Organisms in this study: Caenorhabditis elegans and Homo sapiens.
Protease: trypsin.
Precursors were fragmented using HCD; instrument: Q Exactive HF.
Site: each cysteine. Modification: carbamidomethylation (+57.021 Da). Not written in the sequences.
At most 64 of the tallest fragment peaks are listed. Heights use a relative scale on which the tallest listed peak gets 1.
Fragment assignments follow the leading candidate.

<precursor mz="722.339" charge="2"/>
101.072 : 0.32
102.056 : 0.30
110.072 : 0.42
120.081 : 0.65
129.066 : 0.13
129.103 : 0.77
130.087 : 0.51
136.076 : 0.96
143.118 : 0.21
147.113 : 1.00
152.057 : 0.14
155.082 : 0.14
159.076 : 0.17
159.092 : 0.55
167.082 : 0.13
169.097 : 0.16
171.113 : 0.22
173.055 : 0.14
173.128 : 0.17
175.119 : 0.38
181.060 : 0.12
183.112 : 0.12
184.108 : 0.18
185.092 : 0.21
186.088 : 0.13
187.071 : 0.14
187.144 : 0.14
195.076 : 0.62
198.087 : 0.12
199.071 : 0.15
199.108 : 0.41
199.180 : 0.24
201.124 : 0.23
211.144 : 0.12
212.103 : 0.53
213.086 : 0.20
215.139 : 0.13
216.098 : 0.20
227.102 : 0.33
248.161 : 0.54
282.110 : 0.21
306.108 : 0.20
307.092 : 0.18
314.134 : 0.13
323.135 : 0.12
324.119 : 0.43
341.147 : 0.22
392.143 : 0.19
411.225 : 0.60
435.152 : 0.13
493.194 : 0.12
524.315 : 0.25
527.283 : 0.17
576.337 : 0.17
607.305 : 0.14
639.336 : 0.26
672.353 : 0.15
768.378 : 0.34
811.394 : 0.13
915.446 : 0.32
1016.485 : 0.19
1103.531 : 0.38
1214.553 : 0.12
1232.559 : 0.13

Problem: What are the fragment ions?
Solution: y1 +K at 147.113, y2 +T at 248.161, y3 +Y at 411.225, y5 +DI at 639.336, y6 +E at 768.378, y7 +F at 915.446, y8 +T at 1016.485, y9 +S at 1103.531, y10 +E at 1232.559, b2 +NP at 212.103, b3 +E at 341.147, y1-H2O at 129.103, y1-NH3 at 130.087, y10-H2O at 1214.553, b2-NH3 at 195.076, b3-H2O at 323.135, b3-NH3 at 324.119, a2 at 184.108, int. PE-CO at 199.108, int. PE at 227.102, int. PES at 314.134, int. FED at 392.143, int. TFED at 493.194, E immonium at 102.056, F immonium at 120.081, Y immonium at 136.076

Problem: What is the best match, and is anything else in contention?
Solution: NPESTFEDIYTK (confidence 99%)

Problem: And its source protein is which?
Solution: Trimethylguanosine synthase (tgs-1, Q94013, Caenorhabditis elegans), residues 193 to 204.

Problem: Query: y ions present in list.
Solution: y1, y2, y3, y5, y6, y7, y8, y9 and y10.

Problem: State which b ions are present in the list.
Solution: b2 and b3.

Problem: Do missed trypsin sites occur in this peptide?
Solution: It has none.